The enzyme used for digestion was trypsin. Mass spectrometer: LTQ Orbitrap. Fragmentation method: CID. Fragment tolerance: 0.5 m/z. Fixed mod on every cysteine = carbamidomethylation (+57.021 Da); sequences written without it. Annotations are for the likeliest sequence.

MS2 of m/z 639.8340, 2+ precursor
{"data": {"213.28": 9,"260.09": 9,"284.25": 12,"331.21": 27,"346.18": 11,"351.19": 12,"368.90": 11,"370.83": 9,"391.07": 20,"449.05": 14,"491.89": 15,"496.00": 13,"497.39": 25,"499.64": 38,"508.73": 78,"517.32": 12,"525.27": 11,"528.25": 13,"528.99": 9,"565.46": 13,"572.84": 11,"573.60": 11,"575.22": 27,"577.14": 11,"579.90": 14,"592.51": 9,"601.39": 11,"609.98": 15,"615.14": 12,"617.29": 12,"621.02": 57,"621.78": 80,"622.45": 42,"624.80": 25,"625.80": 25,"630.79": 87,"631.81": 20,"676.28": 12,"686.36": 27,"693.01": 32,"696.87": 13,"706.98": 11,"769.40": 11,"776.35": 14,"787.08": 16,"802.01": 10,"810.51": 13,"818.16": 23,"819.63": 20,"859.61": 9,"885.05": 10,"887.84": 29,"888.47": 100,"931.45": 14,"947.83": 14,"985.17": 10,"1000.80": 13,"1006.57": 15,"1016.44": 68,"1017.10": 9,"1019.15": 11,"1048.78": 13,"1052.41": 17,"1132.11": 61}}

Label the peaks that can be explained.
260.09 is y(2) | 331.21 is y(3) | 391.07 is b(3) | 508.73 is y(9)++ | 575.22 is b(5)-H2O | 630.79 is prec-H2O++ | 686.36 is y(6) | 769.40 is y(7)-H2O | 818.16 is b(7)-NH3 | 888.47 is y(8) | 1016.44 is y(9)

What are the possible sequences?
MMQTTNQIALK, 0.99

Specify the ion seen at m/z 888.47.
The ion y(8) accounts for m/z 888.47: the last 8 residues (TTNQIALK), charge 1+.

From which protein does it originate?
Aspartate carbamoyltransferase (pyrB, A0A2T5IL26), residues 1 to 11.

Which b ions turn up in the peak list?
b3.

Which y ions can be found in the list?
y2, y3, y6, y8 and y9.